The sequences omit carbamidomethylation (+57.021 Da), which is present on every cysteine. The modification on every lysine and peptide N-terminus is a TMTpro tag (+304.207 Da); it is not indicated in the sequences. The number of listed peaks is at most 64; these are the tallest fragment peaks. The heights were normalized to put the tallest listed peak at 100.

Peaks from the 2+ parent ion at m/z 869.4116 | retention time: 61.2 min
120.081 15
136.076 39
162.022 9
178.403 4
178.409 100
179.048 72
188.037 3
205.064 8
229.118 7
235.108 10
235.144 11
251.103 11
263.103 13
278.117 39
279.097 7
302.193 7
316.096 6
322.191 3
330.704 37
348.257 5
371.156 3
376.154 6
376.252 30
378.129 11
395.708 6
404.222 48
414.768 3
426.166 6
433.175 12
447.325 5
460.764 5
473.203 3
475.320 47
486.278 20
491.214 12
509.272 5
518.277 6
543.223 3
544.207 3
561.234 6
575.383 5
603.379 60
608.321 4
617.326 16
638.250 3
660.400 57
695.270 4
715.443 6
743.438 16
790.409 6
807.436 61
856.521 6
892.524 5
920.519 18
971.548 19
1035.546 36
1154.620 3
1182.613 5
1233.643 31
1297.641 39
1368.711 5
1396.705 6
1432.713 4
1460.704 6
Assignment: AVQGM(+15.99)LDFDYVC - confident, 99%
Precursor mass error: +0.7 ppm | Bonds covered: 11 of 11 | From protein: ATP-citrate synthase (ACLY, P53396) | Protein's organism: Homo sapiens
Peak labels:
120.081 15 Imm-F
136.076 39 Imm-Y
162.022 9 unassigned
178.403 4 unassigned
178.409 100 unassigned
179.048 72 y1
188.037 3 unassigned
205.064 8 int. GM(+15.99)
229.118 7 int. LD
235.108 10 int. DF-CO
235.144 11 unassigned
251.103 11 int. DY-CO
263.103 13 int. DF
278.117 39 y2
279.097 7 int. DY
302.193 7 unassigned
316.096 6 unassigned
322.191 3 unassigned
330.704 37 unassigned
348.257 5 a1
371.156 3 unassigned
376.154 6 int. M(+15.99)LD
376.252 30 b1
378.129 11 int. DFD
395.708 6 unassigned
404.222 48 unassigned
414.768 3 unassigned
426.166 6 int. FDY
433.175 12 int. GM(+15.99)LD
447.325 5 a2
460.764 5 unassigned
473.203 3 unassigned
475.320 47 b2
486.278 20 unassigned
491.214 12 int. LDFD
509.272 5 unassigned
518.277 6 unassigned
543.223 3 unassigned
544.207 3 unassigned
561.234 6 unassigned
575.383 5 a3
603.379 60 b3
608.321 4 unassigned
617.326 16 unassigned
638.250 3 unassigned
660.400 57 b4
695.270 4 unassigned
715.443 6 unassigned
743.438 16 b5-CH4SO
790.409 6 b5-NH3
807.436 61 b5
856.521 6 b6-CH4SO
892.524 5 a6
920.519 18 b6
971.548 19 b7-CH4SO
1035.546 36 b7
1154.620 3 a8
1182.613 5 b8
1233.643 31 b9-CH4SO
1297.641 39 b9
1368.711 5 unassigned
1396.705 6 b10-CH4SO
1432.713 4 a10
1460.704 6 b10

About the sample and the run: The material is from Homo sapiens. Protease used: trypsin. Instrument used: Orbitrap Fusion Lumos. Fragmentation used: HCD.